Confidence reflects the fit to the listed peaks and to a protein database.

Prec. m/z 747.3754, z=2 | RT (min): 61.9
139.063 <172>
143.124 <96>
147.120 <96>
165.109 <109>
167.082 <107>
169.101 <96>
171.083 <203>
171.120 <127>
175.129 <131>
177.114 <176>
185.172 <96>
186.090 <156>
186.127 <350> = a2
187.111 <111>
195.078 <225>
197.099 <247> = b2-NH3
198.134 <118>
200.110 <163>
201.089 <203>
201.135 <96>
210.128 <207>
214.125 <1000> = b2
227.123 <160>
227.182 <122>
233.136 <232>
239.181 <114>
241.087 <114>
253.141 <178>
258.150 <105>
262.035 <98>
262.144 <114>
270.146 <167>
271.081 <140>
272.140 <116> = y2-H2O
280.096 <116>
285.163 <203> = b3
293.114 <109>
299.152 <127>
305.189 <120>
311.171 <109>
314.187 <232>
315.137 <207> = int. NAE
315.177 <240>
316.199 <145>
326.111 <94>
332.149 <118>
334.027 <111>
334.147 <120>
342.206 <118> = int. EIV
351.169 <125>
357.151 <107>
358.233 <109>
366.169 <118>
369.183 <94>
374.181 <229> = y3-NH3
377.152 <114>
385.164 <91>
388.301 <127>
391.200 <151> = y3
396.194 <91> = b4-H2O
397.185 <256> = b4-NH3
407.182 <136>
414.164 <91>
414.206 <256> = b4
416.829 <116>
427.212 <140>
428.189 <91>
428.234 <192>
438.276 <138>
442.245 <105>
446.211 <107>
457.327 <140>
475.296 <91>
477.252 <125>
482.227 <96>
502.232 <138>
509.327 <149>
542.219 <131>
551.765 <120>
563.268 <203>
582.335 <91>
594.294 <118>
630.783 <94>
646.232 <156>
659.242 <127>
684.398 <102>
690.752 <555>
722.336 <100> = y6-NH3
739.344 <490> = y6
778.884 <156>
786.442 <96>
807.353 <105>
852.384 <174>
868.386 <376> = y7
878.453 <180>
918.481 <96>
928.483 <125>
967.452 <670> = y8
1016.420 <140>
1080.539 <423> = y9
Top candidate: VNAEIVEFSNTDR [99%]
Modifications: none | Monoisotopic mass: 1492.7158 Da | Mass error: +13.7 ppm | Bond coverage: 7 of 12 | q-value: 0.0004

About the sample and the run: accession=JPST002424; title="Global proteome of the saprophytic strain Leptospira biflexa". Leptospira biflexa cell proteins separated by SDS-PAGE; lanes cut into sections, in-gel digested, analysed by LC-MS/MS on a Q Exactive. Experimental condition: organism: Leptospira biflexa; strain: serovar Patoc strain Patoc 1 (Paris); fraction: gel section 9. Protein digestion was performed with trypsin. Which instrument? Q Exactive.